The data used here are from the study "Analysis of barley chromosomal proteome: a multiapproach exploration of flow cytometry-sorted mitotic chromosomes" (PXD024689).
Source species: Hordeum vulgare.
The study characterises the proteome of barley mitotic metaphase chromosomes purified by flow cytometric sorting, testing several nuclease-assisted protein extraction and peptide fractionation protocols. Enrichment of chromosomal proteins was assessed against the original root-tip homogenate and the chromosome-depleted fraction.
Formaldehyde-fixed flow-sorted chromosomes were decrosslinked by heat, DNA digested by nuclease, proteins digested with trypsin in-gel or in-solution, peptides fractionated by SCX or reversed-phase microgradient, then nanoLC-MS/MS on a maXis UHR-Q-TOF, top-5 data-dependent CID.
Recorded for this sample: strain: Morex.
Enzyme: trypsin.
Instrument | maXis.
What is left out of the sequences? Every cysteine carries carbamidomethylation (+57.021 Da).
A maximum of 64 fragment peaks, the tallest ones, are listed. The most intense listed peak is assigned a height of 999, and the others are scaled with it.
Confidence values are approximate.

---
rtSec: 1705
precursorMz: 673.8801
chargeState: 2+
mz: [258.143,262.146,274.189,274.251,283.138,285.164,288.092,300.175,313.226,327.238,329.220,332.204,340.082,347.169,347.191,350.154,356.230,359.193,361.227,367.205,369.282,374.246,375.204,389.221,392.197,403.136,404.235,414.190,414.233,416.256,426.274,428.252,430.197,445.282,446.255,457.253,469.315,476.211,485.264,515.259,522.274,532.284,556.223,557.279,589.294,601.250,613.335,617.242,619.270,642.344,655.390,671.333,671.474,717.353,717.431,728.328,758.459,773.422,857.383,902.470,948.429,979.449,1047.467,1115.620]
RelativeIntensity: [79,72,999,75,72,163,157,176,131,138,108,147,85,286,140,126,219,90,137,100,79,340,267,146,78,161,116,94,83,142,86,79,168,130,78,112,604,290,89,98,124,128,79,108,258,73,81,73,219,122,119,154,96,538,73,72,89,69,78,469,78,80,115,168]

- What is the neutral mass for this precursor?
  Neutral mass: 1345.746 Da; formula: (m/z − 1.00728) × 2.

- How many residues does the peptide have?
  Its length is 12 residues.

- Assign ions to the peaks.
  717.35 = y6 | 902.47 = y8 | 374.25 = b3 | 476.21 = y4 | 347.17 = y3 | 589.29 = y5 | 356.23 = b3-H2O | 1115.62 = b10 | 389.22 = IFAG internal | 445.28 = b4 | 758.46 = b7

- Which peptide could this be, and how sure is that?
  {"LIFAGKQLEDGR": "confident"}

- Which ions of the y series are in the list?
  y3, y4, y5, y6 and y8.

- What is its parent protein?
  Ubiquitin-ribosomal protein eS31z fusion protein (MUB1, P0CG86), residues 43 to 54 (shared; other genes: 2).

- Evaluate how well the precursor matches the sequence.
  Calc. m/z 673.8750, error +7.6 ppm.

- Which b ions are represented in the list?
  b3, b4, b7 and b10.